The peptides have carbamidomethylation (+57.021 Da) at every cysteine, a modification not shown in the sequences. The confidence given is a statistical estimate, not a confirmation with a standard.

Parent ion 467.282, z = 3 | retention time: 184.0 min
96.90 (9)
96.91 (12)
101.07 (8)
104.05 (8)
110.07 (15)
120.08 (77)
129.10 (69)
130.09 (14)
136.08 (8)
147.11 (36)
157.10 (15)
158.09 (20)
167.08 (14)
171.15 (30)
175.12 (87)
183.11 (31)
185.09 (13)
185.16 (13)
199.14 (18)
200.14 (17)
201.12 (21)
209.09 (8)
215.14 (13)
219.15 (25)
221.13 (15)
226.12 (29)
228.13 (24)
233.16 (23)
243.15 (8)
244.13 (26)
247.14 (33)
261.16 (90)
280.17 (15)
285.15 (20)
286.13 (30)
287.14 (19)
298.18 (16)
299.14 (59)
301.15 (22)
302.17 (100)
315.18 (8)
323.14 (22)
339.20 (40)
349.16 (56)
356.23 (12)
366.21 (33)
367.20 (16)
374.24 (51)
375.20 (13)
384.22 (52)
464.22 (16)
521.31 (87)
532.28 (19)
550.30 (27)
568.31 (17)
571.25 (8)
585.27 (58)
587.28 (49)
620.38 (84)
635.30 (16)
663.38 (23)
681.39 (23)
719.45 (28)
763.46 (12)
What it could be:
#1 QVGVPSLVVFLNK 90%
#2 QVGVPSIVVFLNK 10%
Intensity explained: 58%; Bonds covered: 10 of 12; Residues the ladder does not order: Q1-V2, P5-S6
Annotated peaks (top candidate): 147.11 [y1], 261.16 [y2], 374.24 [y3], 521.31 [y4], 620.38 [y5], 719.45 [y6], 228.13 [b2], 285.15 [b3], 384.22 [b4], 568.31 [b6], 681.39 [b7], 129.10 [y1-H2O], 130.09 [y1-NH3], 243.15 [y2-H2O], 244.13 [y2-NH3], 356.23 [y3-H2O], 366.21 [b4-H2O], 367.20 [b4-NH3], 550.30 [b6-H2O], 663.38 [b7-H2O], 101.07 [a1], 200.14 [a2], 157.10 [int VG], 167.08 [int PS-H2O], 171.15 [int VV-CO], 183.11 [int SL-H2O], 185.09 [int PS], 199.14 [int VV], 201.12 [int SL], 219.15 [int VF-CO], 247.14 [int VF], 280.17 [int PSL-H2O], 298.18 [int PSL], 375.20 [int FLN], 120.08 [imm. F]

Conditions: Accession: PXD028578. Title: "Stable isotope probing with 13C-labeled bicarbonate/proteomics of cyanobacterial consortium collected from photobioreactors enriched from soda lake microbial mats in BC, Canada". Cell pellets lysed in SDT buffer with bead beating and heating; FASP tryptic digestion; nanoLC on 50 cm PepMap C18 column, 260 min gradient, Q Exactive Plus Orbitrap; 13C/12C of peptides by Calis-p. The sample: organism: cyanobacterial consortium (Candidatus Phormidium alkaliphilum with heterotrophic bacteria); material: cell pellet; treatment: 13C-bicarbonate (2% 13C); setting: stirred photobioreactor, 16:8 h light:dark. Digestion enzyme: trypsin. For these spectra the fragmentation method was HCD.